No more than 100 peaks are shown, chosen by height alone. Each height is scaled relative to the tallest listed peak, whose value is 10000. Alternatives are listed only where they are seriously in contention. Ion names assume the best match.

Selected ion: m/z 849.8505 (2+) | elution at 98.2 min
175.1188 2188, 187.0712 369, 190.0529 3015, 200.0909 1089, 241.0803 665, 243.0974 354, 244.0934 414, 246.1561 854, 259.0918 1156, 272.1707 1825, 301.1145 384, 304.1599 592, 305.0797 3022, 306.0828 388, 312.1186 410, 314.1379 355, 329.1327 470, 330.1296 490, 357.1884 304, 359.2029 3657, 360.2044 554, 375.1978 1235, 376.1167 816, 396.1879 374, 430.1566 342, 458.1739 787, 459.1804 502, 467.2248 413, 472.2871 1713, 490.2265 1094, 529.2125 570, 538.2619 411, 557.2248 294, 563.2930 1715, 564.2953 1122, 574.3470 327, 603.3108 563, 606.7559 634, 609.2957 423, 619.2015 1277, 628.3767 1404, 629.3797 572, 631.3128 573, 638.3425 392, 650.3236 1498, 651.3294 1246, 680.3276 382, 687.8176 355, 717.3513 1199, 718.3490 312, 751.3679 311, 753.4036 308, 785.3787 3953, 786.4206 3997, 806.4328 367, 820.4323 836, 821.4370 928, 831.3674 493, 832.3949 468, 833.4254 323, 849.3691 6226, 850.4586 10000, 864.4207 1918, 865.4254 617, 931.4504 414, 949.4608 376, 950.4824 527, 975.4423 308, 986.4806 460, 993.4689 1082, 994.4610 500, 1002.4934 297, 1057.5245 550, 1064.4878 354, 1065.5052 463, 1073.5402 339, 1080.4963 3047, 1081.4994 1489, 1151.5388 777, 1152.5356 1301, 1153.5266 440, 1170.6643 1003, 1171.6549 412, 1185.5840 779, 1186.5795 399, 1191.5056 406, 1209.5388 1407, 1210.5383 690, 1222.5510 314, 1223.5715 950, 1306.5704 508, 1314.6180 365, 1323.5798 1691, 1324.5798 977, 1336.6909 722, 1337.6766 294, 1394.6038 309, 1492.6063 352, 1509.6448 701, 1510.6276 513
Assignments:
| m/z | ion |
|---|---|
| 175.1188 | y1 |
| 190.0529 | b1 |
| 241.0803 | b2-CH4SO |
| 246.1561 | y2 |
| 301.1145 | internal-DAN |
| 305.0797 | b2 |
| 306.0828 | b2 M+1 |
| 312.1186 | b3-CH4SO |
| 357.1884 | y3-H2O |
| 375.1978 | y3 |
| 376.1167 | b3 |
| 430.1566 | internal-DANE |
| 490.2265 | y4 |
| 603.3108 | y5 |
| 619.2015 | b5 |
| 717.3513 | y6 |
| 718.3490 | y6 M+1 |
| 864.4207 | y7 |
| 865.4254 | y7 M+1 |
| 993.4689 | y8 |
| 1080.4963 | y9 |
| 1081.4994 | y9 M+1 |
| 1209.5388 | y10 |
| 1210.5383 | y10 M+1 |
| 1323.5798 | y11 |
| 1324.5798 | y11 M+1 |
| 1492.6063 | y13-NH3 |
| 1509.6448 | y13 |
Call: [Acetyl]-M[Oxidation]DANESEFNLDEAR
Assignment confidence: 99%
Modified residues: acetylation on the N-terminus and oxidation on M1; Monoisotopic mass: 1697.6839 Da; Cleavages seen: 13 of 13; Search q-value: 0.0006; From protein: Uncharacterized protein (CHLRE_09g391100v5, A0A2K3DDH8); Position in protein: 1-14; Taxon: Chlamydomonas reinhardtii

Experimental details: In terms of species, the sample is from Chlamydomonas reinhardtii. Recorded for this sample: material: cells; extract: N-terminal peptides enriched by strong cation exchange; mix: wild type (light label) and metacaspase mutant (heavy label). Digestion was done with trypsin. Mass spectrometer Q Exactive HF, fragmentation HCD.